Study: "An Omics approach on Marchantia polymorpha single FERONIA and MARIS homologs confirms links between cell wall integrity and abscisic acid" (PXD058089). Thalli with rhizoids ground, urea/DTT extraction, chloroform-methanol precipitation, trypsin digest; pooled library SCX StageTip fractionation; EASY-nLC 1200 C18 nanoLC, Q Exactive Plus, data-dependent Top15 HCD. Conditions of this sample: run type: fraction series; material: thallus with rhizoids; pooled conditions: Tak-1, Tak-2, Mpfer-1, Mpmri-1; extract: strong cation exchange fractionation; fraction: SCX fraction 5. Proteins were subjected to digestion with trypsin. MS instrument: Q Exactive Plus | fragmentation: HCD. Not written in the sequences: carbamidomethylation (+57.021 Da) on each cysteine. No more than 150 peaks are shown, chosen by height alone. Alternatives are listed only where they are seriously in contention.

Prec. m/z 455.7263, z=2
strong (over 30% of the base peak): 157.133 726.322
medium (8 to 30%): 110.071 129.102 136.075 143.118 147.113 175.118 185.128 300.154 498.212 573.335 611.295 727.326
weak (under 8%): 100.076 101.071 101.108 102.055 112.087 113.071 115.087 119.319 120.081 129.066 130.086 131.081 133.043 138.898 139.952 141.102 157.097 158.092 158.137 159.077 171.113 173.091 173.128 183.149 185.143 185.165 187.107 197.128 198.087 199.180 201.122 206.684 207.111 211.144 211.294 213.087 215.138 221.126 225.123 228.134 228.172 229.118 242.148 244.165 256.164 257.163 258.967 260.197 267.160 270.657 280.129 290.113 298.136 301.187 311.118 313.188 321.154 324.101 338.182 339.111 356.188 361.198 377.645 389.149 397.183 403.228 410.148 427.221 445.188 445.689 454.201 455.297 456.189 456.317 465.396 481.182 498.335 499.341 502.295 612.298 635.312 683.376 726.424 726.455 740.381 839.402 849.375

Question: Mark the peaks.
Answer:
- 112.087: imm. R-NH3
- 133.043: imm. C(cam)
- 136.075: imm. Y
- 157.133: a2
- 158.092: y1-NH3
- 158.137: a2 M+1
- 175.118: y1
- 185.128: b2
- 201.122: int. LD-CO
- 229.118: int. LD
- 300.154: b3
- 321.154: y2-NH3
- 324.101: int. CY
- 338.182: y2
- 389.149: int. DLC
- 481.182: y3-NH3
- 498.212: y3
- 611.295: y4
- 612.298: y4 M+1
- 726.322: y5
- 727.326: y5 M+1
- 839.402: y6

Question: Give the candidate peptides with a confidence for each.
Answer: {"ALDLCYR": "99%"}

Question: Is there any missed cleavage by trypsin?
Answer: There are none.

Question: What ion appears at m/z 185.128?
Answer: m/z 185.128, ion b2, the first 2 residues (AL), charge 1+.

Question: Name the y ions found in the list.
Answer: y1, y2, y3, y4, y5 and y6.